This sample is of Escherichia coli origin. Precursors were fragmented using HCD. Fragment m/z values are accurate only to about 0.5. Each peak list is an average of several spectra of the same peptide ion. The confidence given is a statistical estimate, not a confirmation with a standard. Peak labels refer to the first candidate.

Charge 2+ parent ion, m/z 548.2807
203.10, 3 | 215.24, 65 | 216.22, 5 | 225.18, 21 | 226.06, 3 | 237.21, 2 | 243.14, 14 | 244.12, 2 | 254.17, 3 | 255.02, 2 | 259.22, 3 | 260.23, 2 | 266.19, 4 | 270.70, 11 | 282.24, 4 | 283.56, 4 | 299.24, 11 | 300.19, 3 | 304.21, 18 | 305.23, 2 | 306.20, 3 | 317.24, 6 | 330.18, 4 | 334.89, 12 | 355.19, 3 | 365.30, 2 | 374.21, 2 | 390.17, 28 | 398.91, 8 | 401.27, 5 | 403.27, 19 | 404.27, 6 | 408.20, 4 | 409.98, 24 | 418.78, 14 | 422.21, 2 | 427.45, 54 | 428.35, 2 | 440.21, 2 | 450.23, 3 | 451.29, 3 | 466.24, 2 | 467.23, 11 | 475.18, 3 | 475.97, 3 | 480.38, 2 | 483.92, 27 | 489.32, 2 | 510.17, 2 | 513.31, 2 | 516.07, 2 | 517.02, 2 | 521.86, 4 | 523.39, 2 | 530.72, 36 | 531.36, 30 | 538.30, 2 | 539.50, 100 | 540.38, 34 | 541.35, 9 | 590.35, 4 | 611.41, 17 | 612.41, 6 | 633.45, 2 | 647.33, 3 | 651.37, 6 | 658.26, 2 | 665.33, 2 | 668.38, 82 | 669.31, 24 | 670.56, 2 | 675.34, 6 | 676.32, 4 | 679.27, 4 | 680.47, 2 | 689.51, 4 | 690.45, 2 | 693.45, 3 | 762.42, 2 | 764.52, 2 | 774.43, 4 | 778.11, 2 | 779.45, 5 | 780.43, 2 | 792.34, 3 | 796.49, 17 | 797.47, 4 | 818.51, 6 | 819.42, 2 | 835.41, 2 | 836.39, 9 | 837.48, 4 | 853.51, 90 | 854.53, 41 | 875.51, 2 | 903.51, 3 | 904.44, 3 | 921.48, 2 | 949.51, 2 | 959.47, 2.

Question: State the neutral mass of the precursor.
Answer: Neutral mass = 2 × (m/z − 1.00728) = 1094.547 Da.

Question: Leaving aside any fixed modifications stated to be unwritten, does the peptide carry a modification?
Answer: No, none to report.

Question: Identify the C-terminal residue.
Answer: Residue: arginine (R).

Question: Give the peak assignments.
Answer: 304.21 y2+ | 403.27 y3+ | 540.38 y4+ | 611.41 y5+ | 668.38 y6+ | 334.89 y6++ | 796.49 y7+ | 398.91 y7++ | 853.51 y8+ | 427.45 y8++ | 483.92 y9++ | 243.14 b2+ | 693.45 b7+ | 921.48 b9+ | 523.39 y4-NH3+ | 651.37 y6-NH3+ | 779.45 y7-NH3+ | 835.41 y8-H2O+ | 836.39 y8-NH3+ | 949.51 y9-NH3+ | 225.18 b2-H2O+ | 282.24 b3-H2O+ | 467.23 b5-H2O+ | 675.34 b7-H2O+ | 774.43 b8-H2O+ | 903.51 b9-H2O+ | 215.24 a2+ | 539.50 precursor-H2O++ | 404.27 y3+ 13C | 541.35 y4+ 13C | 612.41 y5+ 13C | 669.31 y6+ 13C | 780.43 y7-NH3+ 13C | 797.47 y7+ 13C | 837.48 y8-NH3+ 13C | 854.53 y8+ 13C

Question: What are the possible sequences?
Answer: ELGQGAHVER
Confidence: near certain, 99%

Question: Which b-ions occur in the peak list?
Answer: b2, b7 and b9.

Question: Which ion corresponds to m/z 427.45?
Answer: m/z 427.45: y8++, the last 8 residues (GQGAHVER), charge 2+.

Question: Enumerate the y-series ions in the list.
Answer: y2, y3, y4, y5, y6, y7, y8 and y9.